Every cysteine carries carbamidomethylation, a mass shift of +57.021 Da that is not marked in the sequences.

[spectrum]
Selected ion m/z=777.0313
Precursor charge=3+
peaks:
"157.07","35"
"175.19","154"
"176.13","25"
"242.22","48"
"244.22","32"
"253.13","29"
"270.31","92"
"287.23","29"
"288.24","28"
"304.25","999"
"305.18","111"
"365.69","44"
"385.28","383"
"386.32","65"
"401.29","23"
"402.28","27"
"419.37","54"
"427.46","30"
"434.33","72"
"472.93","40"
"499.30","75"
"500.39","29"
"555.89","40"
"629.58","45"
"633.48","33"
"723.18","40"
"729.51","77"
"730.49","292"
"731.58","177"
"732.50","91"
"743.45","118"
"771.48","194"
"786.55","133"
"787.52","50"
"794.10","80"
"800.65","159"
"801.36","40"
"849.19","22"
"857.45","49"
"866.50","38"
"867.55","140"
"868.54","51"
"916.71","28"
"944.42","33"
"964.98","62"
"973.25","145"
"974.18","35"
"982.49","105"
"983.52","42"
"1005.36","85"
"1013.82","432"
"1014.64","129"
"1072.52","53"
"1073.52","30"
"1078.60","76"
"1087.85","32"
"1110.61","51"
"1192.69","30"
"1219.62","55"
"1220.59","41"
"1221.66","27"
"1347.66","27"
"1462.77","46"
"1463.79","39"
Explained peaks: 175.19 = y1 +R, 304.25 = y2 +E, 419.37 = y3 +N[+0.9840], 633.48 = y5 +TL, 730.49 = y6 +P, 867.55 = y7 +H, 434.33 = y7++, 982.49 = y8 +D, 1110.61 = y9 +K, 555.89 = y9++, 629.58 = y10++ +F, 794.10 = y13++ +NSQ, 973.25 = y16++ +NED, 270.31 = b2 +RI, 385.28 = b3 +N[+0.9840], 499.30 = b4 +N, 743.45 = b6 +ED, 857.45 = b7 +N, 944.42 = b8 +S, 472.93 = b8++, 1072.52 = b9 +Q, 1219.62 = b10 +F, 1347.66 = b11 +K, 1462.77 = b12 +D, 800.65 = b13++ +H, 849.19 = b14++ +P, 1013.82 = b17++ +TLN[+0.9840], 287.23 = y2-NH3, 401.29 = y3-H2O, 402.28 = y3-NH3, 242.22 = a2, 771.48 = precursor-H2O+++, 386.32 = b3 isotope, 500.39 = b4 isotope, 731.58 = y6 isotope, 868.54 = y7 isotope, 983.52 = y8 isotope, 1073.52 = b9 isotope, 1220.59 = b10 isotope, 1463.79 = b12 isotope
Interpretation: RIN[+0.9840]NEDNSQFKDHPTLN[+0.9840]ER - high; RINN[+0.9840]EDNSQFKDHPTLN[+0.9840]ER - very low
Explained intensity: 78% | Measured neutral mass: 2328.072 Da

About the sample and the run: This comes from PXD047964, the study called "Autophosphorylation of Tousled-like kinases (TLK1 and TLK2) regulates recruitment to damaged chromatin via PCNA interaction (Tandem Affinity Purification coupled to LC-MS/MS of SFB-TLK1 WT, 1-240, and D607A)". This sample is of Homo sapiens origin. Recorded for this sample: strain: HEK293T; material: cells; treatment: tandem affinity purification with SFB-TLK1 bait; extract: streptavidin and S-protein affinity purified complexes. Digestion: trypsin. Spectra were acquired on Orbitrap Fusion Lumos. Fragment tolerance: 0.5 m/z.